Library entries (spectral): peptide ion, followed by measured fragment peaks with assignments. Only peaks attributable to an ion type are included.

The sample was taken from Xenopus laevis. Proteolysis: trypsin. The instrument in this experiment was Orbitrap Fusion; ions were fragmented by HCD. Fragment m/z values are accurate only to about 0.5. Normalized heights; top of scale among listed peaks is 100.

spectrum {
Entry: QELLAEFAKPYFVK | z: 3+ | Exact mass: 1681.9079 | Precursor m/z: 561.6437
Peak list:
• 120.17(66) imm. F
• 129.06(100) y1-H2O
• 136.03(46) imm. Y
• 147.14(58) y1
• 240.07(22) b2-H2O
• 353.15(15) b3-H2O
• 354.18(32) b3-NH3
• 391.36(14) y6++
• 426.58(16) y7++
• 466.17(26) b4-H2O
• 555.82(95) precursor-H2O+++
• 600.48(84) y10++
• 653.30(76) y5
• 654.32(37) y5 isotope
• 657.09(72) y11++
• 666.35(32) b6-H2O
• 667.26(15) b6-H2O isotope
• 713.72(19) y12++
• 781.49(18) y6
• 813.32(20) b7-H2O
• 852.48(25) y7
• 999.56(22) y8
• 1000.58(14) y8 isotope
• 1128.56(23) y9
• 1129.56(6) y9 isotope
• 1199.68(34) y10
• 1200.55(7) y10 isotope
}
Chance of being right: 99%

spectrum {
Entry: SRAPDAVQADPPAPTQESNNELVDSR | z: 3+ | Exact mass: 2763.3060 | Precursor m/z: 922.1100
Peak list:
• 262.11(21) y2
• 377.08(20) y3
• 413.45(10) b8++
• 499.27(8) a5
• 506.23(8) b10++
• 527.23(9) b5
• 589.41(9) y5
• 598.26(6) b6
• 697.19(10) b7
• 744.70(14) y13++
• 877.59(95) y16++
• 946.45(8) y8
• 1011.37(100) b10
• 1033.50(16) y9
• 1162.50(14) y10
• 1163.66(9) y10 isotope
• 1276.52(25) b13
• 1277.64(20) b13 isotope
• 1290.47(7) y11
• 1488.60(18) y13
• 1489.58(18) y13 isotope
• 1656.78(7) y15
• 1657.73(8) y15 isotope
}
Chance of being right: 99%

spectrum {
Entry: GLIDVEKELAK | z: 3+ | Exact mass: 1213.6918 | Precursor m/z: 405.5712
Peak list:
• 129.11(20) y1-H2O
• 143.12(100) a2
• 147.10(17) y1
• 171.15(11) b2
• 201.11(15) y2-NH3
• 218.16(9) y2
• 240.11(10) y6+++
• 331.20(9) y3
• 350.21(4) y6-H2O++
• 369.21(3) b7-H2O++
• 371.21(4) a4
• 408.84(12) y7++
• 442.24(8) y4-H2O
• 460.21(9) y4
• 466.29(21) y8++
• 522.89(10) y9++
• 588.32(16) y5
• 589.25(4) y5 isotope
• 699.34(6) y6-H2O
• 717.39(23) y6
• 718.37(5) y6 isotope
• 816.43(13) y7
• 817.41(3) y7 isotope
• 931.45(20) y8
• 932.46(8) y8 isotope
}
Chance of being right: 99%

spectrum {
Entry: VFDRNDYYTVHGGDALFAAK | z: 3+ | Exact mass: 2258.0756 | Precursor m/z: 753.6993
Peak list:
• 129.09(61) y1-H2O
• 136.03(53) imm. Y
• 147.13(44) y1
• 218.10(69) y2
• 289.25(34) y3
• 436.20(24) y4
• 493.89(92) y10++
• 632.40(18) b5
• 820.57(57) b14++
• 849.41(70) y9
• 850.45(35) y9 isotope
• 856.08(98) b15++
• 910.43(28) b7
• 912.68(100) b16++
• 949.53(36) y17++
• 1021.88(35) b18++
• 1073.51(22) b8
• 1074.38(18) b8 isotope
• 1146.51(24) a9
• 1157.50(20) b9-NH3
• 1174.43(30) b9
• 1273.50(50) b10
}
Chance of being right: 99%